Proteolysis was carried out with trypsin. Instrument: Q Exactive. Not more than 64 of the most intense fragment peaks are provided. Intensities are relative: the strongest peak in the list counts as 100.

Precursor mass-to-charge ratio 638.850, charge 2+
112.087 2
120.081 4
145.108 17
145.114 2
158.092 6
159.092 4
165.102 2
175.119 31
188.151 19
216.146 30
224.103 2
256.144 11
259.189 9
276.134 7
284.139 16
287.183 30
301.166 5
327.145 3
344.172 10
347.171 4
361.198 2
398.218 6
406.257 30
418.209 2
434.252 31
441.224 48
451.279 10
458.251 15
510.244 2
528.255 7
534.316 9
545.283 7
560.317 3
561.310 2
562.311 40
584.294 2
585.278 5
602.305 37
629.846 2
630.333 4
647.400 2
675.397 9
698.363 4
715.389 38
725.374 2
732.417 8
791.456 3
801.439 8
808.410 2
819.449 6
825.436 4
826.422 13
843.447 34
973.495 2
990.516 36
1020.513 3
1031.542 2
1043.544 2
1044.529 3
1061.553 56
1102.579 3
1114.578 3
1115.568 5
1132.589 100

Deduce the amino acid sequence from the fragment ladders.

Precursor at m/z 638.850 and 2+, hence neutral mass 1275.685 Da.

Beginning at water plus a proton (19.018), read the y ions from the C-terminus:
y1 175.119: +156.101 = R
y2 361.198: +186.079 = W
y3 458.251: +97.053 = P
y4 545.283: +87.032 = S
y5 602.305: +57.022 = G
y6 715.389: +113.084 = L/I
y7 843.447: +128.058 = Q
y8 990.516: +147.069 = F
y9 1061.553: +71.037 = A
Taking the last y ion from MH+ leaves 215.14 = A with the terminal +144.10

b fragments, read from the N-terminus, starting with one proton (1.007):
b1 216.146: +215.139 = A with the terminal +144.10
b2 287.183: +71.037 = A
b3 434.252: +147.069 = F
b4 562.311: +128.059 = Q
b5 675.397: +113.086 = L/I
b6 732.417: +57.020 = G
b7 819.449: +87.032 = S
b9 1102.579: +283.130 = a gap consistent with P + W
End of the b ladder to MH+ - H2O: 156.10 = R

The peptide assignment is (itraq4)-AAFQLGSPWR, for which the calculated mass is 1275.685 Da. The masses do not tell L from I, so that choice is not read from the ladders.

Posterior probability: 99%
Peak annotations:
112.087  imm. R-NH3
120.081  imm. F
145.108  tag ion
158.092  y1-NH3
159.092  imm. W
175.119  y1
188.151  a1
216.146  b1
256.144  internal PW-CO
259.189  a2
276.134  internal FQ
284.139  internal PW
287.183  b2
344.172  y2-NH3
347.171  internal AFQ
361.198  y2
406.257  a3
434.252  b3
441.224  y3-NH3
458.251  y3
528.255  y4-NH3
534.316  a4
545.283  y4
562.311  b4
584.294  y5-H2O
585.278  y5-NH3
602.305  y5
629.846  p-H2O²⁺
630.333  p-NH3²⁺
647.400  a5
675.397  b5
698.363  y6-NH3
715.389  y6
732.417  b6
791.456  a7
801.439  b7-H2O
819.449  b7
825.436  y7-H2O
826.422  y7-NH3
843.447  y7
973.495  y8-NH3
990.516  y8
1043.544  y9-H2O
1044.529  y9-NH3
1061.553  y9
1102.579  b9